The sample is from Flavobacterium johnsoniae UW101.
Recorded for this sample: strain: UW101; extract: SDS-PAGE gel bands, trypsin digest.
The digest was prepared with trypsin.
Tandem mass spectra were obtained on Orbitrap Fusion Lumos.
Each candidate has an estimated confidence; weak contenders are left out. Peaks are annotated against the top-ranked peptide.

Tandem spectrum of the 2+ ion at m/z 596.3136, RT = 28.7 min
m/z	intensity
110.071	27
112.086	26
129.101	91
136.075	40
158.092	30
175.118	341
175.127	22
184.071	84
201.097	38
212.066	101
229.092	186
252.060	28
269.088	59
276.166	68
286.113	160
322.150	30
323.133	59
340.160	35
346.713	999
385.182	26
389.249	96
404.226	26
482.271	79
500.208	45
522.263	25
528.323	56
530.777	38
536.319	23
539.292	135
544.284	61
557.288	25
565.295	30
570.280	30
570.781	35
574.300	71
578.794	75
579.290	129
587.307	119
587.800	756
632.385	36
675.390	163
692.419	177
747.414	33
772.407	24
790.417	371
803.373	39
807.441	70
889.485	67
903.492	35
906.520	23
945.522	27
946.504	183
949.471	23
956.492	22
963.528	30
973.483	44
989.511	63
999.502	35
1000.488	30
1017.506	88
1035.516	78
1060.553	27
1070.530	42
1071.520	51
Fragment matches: y1 +R 175.118; y2 +T 276.166; y3 +L 389.249; y5 +FR 692.419; y5++ 346.713; y6 +D 807.441; y6++ 404.226; y7 +V 906.520; y8 +G 963.528; y8++ 482.271; y9++ +N 539.292; b2 +NN 229.092; b3 +G 286.113; b4 +V 385.182; b5 +D 500.208; b7 +FR 803.373; b9 +LT 1017.506; y1-NH3 158.092; y4-NH3 528.323; y5-NH3 675.390; y6-NH3 790.417; y7-NH3 889.485; y8-H2O 945.522; y8-NH3 946.504; y9-NH3 1060.553; y9-NH3++ 530.777; b2-NH3 212.066; b3-NH3 269.088; b9-H2O 999.502; b9-NH3 1000.488; a2 201.097; a9 989.511; p-H2O++ 587.307; p-NH3++ 587.800; immonium R-NH3 112.086
Proposed sequence: NNGVDFRLTR [high]
Modifications: none; Molecular formula: C50H82N18O16; Calculated monoisotopic mass: 1190.6156 Da; Matched intensity: 78%; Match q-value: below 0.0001; Species: Flavobacterium johnsoniae; Order taken from the database: F6-R7